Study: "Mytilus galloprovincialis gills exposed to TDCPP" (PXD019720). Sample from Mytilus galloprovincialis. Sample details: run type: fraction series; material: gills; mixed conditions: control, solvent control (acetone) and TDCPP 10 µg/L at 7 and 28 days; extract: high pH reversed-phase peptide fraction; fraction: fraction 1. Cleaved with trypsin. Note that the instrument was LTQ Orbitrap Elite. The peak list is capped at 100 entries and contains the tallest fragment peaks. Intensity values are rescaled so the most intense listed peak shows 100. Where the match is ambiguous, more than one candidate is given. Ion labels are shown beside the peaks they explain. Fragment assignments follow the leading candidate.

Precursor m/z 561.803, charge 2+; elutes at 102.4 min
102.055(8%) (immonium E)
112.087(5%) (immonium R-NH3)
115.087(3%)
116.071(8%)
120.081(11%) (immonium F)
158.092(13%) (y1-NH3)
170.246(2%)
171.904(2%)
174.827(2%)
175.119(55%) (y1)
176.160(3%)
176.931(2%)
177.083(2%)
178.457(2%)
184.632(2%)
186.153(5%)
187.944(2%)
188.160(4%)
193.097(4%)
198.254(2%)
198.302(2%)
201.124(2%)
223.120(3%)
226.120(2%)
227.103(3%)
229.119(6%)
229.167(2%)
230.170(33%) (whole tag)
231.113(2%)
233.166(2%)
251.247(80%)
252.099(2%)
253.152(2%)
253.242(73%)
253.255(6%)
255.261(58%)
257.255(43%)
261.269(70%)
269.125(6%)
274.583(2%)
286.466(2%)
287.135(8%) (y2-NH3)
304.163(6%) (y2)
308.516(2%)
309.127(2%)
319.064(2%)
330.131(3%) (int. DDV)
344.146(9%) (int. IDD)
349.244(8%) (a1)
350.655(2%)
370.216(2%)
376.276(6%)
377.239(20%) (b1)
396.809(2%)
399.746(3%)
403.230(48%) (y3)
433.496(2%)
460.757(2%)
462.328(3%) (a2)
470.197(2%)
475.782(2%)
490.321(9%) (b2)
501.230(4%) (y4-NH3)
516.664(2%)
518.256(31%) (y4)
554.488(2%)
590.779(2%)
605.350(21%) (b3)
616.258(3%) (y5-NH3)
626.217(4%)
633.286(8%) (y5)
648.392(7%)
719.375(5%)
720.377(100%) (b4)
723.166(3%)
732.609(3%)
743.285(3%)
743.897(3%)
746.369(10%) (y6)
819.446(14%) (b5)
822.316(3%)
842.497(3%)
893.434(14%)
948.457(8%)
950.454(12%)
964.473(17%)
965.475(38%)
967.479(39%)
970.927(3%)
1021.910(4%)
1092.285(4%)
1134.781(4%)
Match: [TMT6plex]-FIDDVER
Reliability: 0.99
Chemical formula: C47[13C]4H80N11[15N]O16 | Theoretical neutral mass: 1121.5920 Da | Taxon: Mytilus galloprovincialis | Precursor neutral mass: 1121.591 Da | Stretches of unproven order: none